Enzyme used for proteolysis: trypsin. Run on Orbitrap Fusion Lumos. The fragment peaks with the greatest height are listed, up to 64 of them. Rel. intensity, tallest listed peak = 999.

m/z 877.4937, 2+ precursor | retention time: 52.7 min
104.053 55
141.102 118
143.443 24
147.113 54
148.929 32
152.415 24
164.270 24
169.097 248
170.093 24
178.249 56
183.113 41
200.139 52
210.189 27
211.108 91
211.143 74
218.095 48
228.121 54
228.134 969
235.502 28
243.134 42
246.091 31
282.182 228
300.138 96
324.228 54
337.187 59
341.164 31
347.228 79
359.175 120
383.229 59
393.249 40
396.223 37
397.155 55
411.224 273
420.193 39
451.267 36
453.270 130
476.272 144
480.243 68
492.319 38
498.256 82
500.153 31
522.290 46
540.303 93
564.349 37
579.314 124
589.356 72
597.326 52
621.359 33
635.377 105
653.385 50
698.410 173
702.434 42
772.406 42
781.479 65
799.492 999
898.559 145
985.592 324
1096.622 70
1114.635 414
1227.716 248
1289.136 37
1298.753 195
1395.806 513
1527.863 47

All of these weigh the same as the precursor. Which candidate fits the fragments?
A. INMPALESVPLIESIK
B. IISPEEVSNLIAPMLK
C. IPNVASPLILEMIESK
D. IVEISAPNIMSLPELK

Option: A; peptide: INMPALESVPLIESIK. A count of matched b and y ions gives 15 for A, 2 for B, 3 for C and 1 for D.

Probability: 0.99
Marked peaks: 799.492 y7, 228.134 b2, 1395.806 y13, 1114.635 y10, 985.592 y9, 411.224 PALE internal, 1227.716 y11, 169.097 PA internal, 282.182 PAL internal, 1298.753 y12, 698.410 y13++, 898.559 y8, 476.272 y4, 453.270 PLIE internal, 359.175 b3, 141.102 PA-CO internal, 300.138 MPA internal, 540.303 PLIES internal, 211.108 b2-NH3, 498.256 PALES internal, 347.228 y3, 211.143 PL internal, 589.356 y5, 1096.622 y10-H2O, 781.479 y7-H2O, 104.053 Imm-M, 147.113 y1, 324.228 PLI internal, 200.139 a2, 597.326 PALESV internal, 653.385 PLIESI internal, 218.095 NM-CO internal, 243.134 LE internal, 702.434 y6, 341.164 b3-H2O, 246.091 NM internal